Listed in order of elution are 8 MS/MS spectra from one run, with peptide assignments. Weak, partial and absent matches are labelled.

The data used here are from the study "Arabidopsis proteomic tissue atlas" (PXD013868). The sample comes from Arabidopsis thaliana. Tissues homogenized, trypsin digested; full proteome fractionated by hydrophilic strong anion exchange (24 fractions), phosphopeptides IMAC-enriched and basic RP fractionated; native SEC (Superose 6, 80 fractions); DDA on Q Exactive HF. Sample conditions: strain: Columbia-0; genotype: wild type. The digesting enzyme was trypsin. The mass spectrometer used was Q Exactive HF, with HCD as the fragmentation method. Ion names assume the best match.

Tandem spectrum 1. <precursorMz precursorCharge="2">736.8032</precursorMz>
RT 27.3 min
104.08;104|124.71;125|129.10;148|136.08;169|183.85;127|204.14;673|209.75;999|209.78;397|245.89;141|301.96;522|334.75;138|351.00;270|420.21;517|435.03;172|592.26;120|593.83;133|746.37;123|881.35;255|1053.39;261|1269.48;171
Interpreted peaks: 204.14 (y2), 420.21 (y4), 592.26 (y6), 881.35 (b7), 1053.39 (b9), 1269.48 (b11), 129.10 (y1-H2O), 136.08 (immonium Y)
First choice: GREEMYDGDSEGK, probability 90%
Chemical formula: C58H89N17O26S | Mass error: +2.2 ppm | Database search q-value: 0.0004

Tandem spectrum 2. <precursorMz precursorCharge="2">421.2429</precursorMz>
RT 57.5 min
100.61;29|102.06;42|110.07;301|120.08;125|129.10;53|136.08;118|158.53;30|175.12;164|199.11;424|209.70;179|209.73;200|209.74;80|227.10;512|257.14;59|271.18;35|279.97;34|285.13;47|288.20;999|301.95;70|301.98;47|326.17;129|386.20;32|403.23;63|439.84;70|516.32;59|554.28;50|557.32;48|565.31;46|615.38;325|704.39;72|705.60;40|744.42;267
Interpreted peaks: 175.12 (y1), 288.20 (y2), 403.23 (y3), 615.38 (y5), 744.42 (y6), 227.10 (b2), 554.28 (b5), 271.18 (y2-NH3), 386.20 (y3-NH3), 199.11 (a2), 102.06 (immonium E)
First choice: PEIVDLR, probability 75%

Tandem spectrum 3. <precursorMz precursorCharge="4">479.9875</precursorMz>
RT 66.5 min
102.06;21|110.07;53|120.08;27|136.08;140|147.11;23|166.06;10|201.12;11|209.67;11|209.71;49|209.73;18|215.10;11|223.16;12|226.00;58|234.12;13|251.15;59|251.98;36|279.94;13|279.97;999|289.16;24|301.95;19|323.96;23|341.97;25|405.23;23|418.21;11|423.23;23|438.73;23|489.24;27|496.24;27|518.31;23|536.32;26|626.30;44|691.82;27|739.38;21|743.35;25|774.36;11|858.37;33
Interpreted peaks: nothing assigned
First choice: unassigned

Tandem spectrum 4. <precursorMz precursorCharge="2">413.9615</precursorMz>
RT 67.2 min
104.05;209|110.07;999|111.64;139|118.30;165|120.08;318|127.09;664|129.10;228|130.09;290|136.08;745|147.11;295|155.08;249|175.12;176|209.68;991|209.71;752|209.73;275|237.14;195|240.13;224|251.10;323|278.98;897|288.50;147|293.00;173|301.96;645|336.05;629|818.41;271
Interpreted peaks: nothing assigned
First choice: no peptide assigned

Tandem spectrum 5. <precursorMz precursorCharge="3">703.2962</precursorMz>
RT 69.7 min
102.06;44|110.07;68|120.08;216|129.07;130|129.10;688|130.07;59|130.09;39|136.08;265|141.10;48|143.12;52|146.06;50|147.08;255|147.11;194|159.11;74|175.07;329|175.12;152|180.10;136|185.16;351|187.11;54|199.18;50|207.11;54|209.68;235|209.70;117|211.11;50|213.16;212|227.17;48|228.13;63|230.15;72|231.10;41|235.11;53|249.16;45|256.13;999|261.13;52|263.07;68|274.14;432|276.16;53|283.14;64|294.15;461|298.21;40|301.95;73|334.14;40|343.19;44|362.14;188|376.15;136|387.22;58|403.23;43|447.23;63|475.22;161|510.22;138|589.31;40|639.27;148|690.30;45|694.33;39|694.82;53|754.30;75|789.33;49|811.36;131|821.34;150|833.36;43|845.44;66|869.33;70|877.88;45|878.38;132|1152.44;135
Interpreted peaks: nothing assigned
First choice: no peptide assigned

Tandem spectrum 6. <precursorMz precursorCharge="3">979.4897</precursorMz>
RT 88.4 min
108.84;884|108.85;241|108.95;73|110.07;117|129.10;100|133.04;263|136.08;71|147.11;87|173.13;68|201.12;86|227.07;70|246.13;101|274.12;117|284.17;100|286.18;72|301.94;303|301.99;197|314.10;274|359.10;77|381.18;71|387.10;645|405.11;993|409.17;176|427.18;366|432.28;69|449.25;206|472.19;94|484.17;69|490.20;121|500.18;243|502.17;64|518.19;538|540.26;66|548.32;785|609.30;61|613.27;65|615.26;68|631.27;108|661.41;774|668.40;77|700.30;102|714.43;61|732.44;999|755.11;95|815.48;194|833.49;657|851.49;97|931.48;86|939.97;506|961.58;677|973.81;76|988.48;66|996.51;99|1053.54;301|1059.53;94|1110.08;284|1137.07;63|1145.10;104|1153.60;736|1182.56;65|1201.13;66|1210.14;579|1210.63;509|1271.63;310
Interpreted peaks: 147.11 (y1), 284.17 (y2), 988.48 (y8), 939.97 (y16++), 996.51 (y17++), 1053.54 (y18++), 1110.08 (y19++), 1153.60 (y20++), 1210.14 (y21++), 405.11 (b3), 518.19 (b4), 631.27 (b5), 129.10 (y1-H2O), 1145.10 (y20-NH3++), 1201.13 (y21-H2O++), 227.07 (b2-H2O), 387.10 (b3-H2O), 500.18 (b4-H2O), 613.27 (b5-H2O), 700.30 (b6-H2O), 490.20 (a4), 973.81 (prec-NH3+++), 110.07 (immonium H), 133.04 (immonium C(cam))
First choice: EDC(cam)ILSLNIPLHEATNKDELEAFHK, probability 90%
Chemical formula: C128H202N34O43S | Mass error: +3.0 ppm | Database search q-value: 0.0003

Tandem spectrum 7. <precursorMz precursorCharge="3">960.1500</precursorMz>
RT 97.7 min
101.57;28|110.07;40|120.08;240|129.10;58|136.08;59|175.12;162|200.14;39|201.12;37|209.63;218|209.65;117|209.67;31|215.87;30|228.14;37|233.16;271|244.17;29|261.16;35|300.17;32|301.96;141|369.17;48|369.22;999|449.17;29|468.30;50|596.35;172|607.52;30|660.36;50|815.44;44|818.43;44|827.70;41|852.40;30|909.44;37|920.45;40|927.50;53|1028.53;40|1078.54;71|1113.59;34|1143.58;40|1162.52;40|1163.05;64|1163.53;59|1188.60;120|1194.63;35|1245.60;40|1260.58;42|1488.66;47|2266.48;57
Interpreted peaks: nothing assigned
First choice: no reliable match

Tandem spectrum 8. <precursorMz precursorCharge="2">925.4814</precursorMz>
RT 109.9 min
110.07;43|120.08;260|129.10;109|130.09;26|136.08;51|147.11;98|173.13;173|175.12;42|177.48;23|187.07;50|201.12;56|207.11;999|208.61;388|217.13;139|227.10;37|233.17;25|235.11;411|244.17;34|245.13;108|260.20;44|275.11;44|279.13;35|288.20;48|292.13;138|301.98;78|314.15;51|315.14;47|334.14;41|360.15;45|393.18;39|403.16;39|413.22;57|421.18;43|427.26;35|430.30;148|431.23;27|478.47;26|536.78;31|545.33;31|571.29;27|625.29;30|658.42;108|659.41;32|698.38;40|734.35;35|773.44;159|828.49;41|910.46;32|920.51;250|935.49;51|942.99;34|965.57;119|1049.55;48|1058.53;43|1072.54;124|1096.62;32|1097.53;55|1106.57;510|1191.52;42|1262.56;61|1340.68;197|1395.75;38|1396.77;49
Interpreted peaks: nothing assigned
First choice: no confident match